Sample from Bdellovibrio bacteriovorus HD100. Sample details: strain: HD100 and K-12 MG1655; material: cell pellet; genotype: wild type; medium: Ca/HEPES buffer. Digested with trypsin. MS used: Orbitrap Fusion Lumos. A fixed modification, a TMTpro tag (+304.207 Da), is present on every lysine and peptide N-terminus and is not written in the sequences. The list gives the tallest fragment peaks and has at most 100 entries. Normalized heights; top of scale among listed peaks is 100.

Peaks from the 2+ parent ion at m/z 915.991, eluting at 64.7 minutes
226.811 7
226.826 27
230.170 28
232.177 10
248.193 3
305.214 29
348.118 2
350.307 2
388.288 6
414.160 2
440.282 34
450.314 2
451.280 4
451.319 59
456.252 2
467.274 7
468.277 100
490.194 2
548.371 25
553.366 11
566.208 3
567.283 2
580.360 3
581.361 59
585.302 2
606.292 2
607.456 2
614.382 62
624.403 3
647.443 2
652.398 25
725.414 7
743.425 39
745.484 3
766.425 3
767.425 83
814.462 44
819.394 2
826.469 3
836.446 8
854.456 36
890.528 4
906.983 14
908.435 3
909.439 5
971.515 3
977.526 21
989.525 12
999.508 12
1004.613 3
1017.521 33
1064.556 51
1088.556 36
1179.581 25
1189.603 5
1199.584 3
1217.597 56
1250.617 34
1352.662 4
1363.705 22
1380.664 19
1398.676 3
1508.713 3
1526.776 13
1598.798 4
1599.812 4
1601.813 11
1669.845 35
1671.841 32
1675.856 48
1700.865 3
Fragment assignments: y1 451.32, y2 614.38, y3 743.43, y4 814.46, y5 977.53, y6 1064.56, y7 1179.58, y8 1250.62, y9 1363.71, b1 468.28, b2 581.36, b3 652.40, b4 767.43, b5 854.46, b6 1017.52, b7 1088.56, b8 1217.60, b9 1380.66, y3-H2O 725.41, b5-H2O 836.45, b6-H2O 999.51, b8-H2O 1199.58, a1 440.28, a2 553.37, a3 624.40, a6 989.53, a8 1189.60, a9 1352.66, precursor-H2O++ 906.98, whole tag 305.21
Peptide matches: {"YIADSYAEYK": "99%"}
Modified residues: only the fixed ones | Formula: C73[13C]14H129N13[15N]4O25 | Calculated monoisotopic mass: 1829.9697 Da | Intensity explained: 74% | Backbone bonds with an ion: 9 of 9 | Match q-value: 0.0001 | Source protein: Isovaleryl-CoA dehydrogenase (Bd1201, Q6MNP2) | Species: Bdellovibrio bacteriovorus